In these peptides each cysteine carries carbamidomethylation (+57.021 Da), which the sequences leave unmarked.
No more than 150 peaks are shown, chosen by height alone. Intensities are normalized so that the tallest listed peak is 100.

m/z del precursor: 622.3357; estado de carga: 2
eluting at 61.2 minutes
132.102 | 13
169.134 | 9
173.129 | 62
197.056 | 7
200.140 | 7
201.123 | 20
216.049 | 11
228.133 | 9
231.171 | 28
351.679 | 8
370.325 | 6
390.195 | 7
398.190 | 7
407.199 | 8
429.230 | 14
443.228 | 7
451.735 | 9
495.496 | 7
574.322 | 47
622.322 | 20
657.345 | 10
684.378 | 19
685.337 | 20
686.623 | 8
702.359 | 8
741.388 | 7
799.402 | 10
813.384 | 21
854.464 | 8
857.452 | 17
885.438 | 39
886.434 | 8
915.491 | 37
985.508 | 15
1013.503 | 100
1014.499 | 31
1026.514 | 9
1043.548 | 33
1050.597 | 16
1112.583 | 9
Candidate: SLQGDREVQVL
Conf.: 99%
Elemental formula: C52H90N16O19
Monoisotopic mass: 1242.6568 Da
Intensity explained: 60%
Cleavages seen: 5 of 10
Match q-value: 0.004
Protein match: Uncharacterized protein (RvY_16375-1, A0A1D1VZI1)
Peptide ends: one end was not made by the enzyme
Fragment ions:
132.102 y_1
231.171 y_2
915.491 y_8
1043.548 y_9
201.123 b_2
885.438 b_8
443.228 b_8^2
1013.503 b_9
1026.514 y_9-17
173.129 a_2
857.452 a_8
985.508 a_9
200.140 int VQ-28
228.133 int VQ
886.434 b_8 isotope
1014.499 b_9 isotope

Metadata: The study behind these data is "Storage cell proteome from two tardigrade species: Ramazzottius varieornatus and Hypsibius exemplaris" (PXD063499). Species listed for the study: Ramazzottius varieornatus and Hypsibius exemplaris. The sample: material: storage cells; treatment: starved 48 h. Proteolysis: trypsin. Tandem mass spectra were obtained on Orbitrap Exploris 480 by means of HCD fragmentation.